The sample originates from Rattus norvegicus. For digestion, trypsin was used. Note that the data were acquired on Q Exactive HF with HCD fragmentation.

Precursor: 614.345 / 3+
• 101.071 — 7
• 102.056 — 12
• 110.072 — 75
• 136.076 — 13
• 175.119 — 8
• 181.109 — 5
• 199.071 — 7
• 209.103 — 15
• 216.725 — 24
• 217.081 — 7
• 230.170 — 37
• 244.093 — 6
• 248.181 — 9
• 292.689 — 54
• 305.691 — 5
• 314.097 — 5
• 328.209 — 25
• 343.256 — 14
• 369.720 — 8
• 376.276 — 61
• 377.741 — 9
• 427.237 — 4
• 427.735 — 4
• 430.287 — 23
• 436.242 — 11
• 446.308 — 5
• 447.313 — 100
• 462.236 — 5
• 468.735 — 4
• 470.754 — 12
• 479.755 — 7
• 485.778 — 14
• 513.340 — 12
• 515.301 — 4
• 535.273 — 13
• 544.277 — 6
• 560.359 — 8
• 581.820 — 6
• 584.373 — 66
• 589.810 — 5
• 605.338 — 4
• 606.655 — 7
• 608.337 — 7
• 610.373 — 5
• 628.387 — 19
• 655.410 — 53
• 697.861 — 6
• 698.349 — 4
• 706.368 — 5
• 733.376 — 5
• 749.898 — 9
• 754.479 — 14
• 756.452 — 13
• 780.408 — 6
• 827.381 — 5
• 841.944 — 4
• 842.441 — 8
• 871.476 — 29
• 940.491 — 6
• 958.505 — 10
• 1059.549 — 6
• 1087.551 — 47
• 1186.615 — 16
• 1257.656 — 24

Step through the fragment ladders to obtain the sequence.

At charge 3+, a precursor m/z of 614.345 gives a neutral mass of 1840.013 Da.

Starting from water plus a proton (19.018), the y series reads from the C-terminus:
y1 376.276: +357.258 = K(+229.16)
y2 447.313: +71.037 = A
y3 584.373: +137.060 = H
y4 655.410: +71.037 = A
y5 754.479: +99.069 = V
What remains between the final y ion and the whole peptide (MH+)? 1086.54 = an open gap

b series read N-terminus first; origin at a proton (1.007):
b1 343.256: +342.249 = L/I with the terminal +229.16
b2 430.287: +87.031 = S
b4 628.387: +198.100 = tentatively P + T, order unknown
b5 756.452: +128.065 = Q
b6 871.476: +115.024 = D
b7 958.505: +87.029 = S
b8 1087.551: +129.046 = E
b9 1186.615: +99.064 = V
b10 1257.656: +71.041 = A
Step from the last b ion to MH+ less water: 565.35 = an open gap

That gives [TMT6plex]-LS<198.100>QDSEVAHAK[TMT6plex]; these steps do not settle the rest. Any L could be I.

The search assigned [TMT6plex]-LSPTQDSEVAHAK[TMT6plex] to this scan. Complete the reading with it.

Gap 198.100 -> PT (198.100)
Whole peptide: calculated 1840.010 Da, measured 1840.013.

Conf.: 99%
Ion assignments: 101.071 = Q immonium, 102.056 = E immonium, 110.072 = H immonium, 181.109 = internal AH-CO, 199.071 = internal SE-H2O, 209.103 = internal AH, 217.081 = internal SE, 230.170 = intact tag, 244.093 = internal QD, 292.689 = y3^2+, 328.209 = y4^2+, 343.256 = b1, 376.276 = y1, 377.741 = y5^2+, 430.287 = b2, 447.313 = y2, 485.778 = y7^2+, 584.373 = y3, 608.337 = precursor-H2O^3+, 610.373 = b4-H2O, 628.387 = b4, 655.410 = y4, 697.861 = b11^2+, 706.368 = y11^2+, 733.376 = b12^2+, 749.898 = y12^2+, 754.479 = y5, 756.452 = b5, 871.476 = b6, 940.491 = b7-H2O, 958.505 = b7, 1059.549 = a8, 1087.551 = b8, 1186.615 = b9, 1257.656 = b10